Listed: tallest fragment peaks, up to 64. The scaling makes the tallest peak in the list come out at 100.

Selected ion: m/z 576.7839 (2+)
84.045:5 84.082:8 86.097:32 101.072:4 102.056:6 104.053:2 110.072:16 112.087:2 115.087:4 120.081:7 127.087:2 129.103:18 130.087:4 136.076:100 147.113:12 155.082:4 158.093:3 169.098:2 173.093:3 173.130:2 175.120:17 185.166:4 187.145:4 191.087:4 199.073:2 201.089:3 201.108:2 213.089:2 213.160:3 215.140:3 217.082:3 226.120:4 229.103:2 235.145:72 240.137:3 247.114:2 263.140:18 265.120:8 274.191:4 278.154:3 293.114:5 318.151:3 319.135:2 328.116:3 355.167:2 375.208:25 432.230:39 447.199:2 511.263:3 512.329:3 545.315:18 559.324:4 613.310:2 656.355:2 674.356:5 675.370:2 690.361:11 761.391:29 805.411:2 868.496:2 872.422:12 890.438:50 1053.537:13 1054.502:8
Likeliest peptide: VYESELGPMK (near certain)
Chemical formula: C51H81N11O17S
Theoretical neutral mass: 1151.5533 Da
Error: -0.0 ppm
Explained intensity: 75%
Bonds covered: 8 of 9
From protein: N,N'-diacetyllegionaminic acid synthase (legI, A0ABY3Z0E1)
Protein positions: 279-288
Stretches of unproven order: V1-Y2
Explained peaks: 84.05 [Imm-E-H2O], 84.08 [Imm-K-NH3], 86.10 [Imm-L/I], 102.06 [Imm-E], 104.05 [Imm-M], 127.09 [int(GP-CO)], 129.10 [y1-H2O], 130.09 [y1-NH3], 136.08 [Imm-Y], 147.11 [y1], 155.08 [int(GP)], 199.07 [int(ES-H2O)], 201.11 [int(PM-CO)], 217.08 [int(ES)], 229.10 [int(PM)], 235.15 [a2], 263.14 [b2], 265.12 [int(YE-CO)], 278.15 [y2], 293.11 [int(YE)], 375.21 [y3], 432.23 [y4], 545.32 [y5], 674.36 [y6], 761.39 [y7], 872.42 [y8-H2O], 890.44 [y8]

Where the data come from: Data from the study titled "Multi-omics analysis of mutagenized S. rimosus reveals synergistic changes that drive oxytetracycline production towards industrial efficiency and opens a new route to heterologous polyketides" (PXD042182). The sample derives from Streptomyces rimosus subsp. rimosus. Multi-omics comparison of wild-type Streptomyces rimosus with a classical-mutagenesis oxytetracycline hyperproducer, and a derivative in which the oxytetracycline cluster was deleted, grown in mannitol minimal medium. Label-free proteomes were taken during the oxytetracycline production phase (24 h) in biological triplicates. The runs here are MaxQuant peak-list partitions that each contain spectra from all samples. Sample conditions: material: cells. Protease: trypsin. Instrument = Q Exactive HF. Fragments with a clear isotope pattern were recalculated as singly charged ions.